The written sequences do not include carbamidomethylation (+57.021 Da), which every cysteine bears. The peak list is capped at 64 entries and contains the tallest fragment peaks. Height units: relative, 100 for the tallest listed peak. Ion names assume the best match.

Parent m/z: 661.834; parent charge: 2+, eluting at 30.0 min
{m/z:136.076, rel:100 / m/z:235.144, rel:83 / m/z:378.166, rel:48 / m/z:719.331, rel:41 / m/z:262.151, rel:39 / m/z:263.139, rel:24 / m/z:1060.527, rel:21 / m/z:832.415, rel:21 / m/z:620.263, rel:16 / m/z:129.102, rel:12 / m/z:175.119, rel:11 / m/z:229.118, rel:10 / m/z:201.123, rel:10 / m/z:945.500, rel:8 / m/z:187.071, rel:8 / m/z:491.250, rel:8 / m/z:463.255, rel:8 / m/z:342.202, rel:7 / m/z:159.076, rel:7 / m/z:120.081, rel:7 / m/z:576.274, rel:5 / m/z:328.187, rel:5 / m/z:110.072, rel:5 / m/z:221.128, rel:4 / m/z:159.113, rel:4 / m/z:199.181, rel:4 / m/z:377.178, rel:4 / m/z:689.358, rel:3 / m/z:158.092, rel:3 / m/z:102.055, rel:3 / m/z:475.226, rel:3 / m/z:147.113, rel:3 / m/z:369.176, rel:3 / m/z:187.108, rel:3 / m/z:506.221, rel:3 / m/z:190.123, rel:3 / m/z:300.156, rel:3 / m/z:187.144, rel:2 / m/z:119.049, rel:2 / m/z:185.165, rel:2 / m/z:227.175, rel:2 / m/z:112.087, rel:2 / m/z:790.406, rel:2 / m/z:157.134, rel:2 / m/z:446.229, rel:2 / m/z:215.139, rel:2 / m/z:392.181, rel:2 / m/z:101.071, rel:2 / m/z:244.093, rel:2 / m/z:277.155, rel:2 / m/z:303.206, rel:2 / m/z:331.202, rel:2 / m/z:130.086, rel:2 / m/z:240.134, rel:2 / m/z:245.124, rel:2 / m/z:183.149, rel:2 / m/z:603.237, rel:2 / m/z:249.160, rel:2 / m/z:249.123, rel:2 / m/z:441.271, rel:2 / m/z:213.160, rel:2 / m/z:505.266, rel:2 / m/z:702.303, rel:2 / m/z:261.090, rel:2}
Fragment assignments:
y1 +R: 175.119
y2 +S: 262.151
y3 +D: 377.178
y4 +E: 506.221
y5 +N: 620.263
y6 +V: 719.331
y7 +I: 832.415
y8 +L: 945.500
y9 +D: 1060.527
b2 +YV: 263.139
b3 +D: 378.166
b4 +L: 491.250
y1-17: 158.092
y5-17: 603.237
y6-17: 702.303
a2: 235.144
a4: 463.255
int(IV-28): 185.165
int(LI-28): 199.181
int(DL-28): 201.123
int(IV): 213.160
int(LI): 227.175
int(DL): 229.118
int(NE): 244.093
int(VDL): 328.187
int(DLI): 342.202
int(VDLI): 441.271
immonium E: 102.055
immonium R-17: 112.087
immonium Y: 136.076
Suggested sequence: YVDLIVNEDSR
Confidence in the match: very high, 99%
Theoretical neutral mass: 1321.6514 Da | Intensity explained: 82% | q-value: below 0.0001 | Species: Aliivibrio salmonicida | Neutral mass: 1321.653 Da | Order taken from the database: Y1-V2

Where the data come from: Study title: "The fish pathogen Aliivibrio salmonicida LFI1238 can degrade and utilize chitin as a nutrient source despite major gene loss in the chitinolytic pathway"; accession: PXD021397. Source species: Aliivibrio salmonicida LFI1238. The sample: strain: LFI1238; medium: minimal medium with 1% beta-chitin as sole carbon source; time: mid-exponential phase. The digest was prepared with trypsin. Which instrument and fragmentation? Q Exactive and HCD.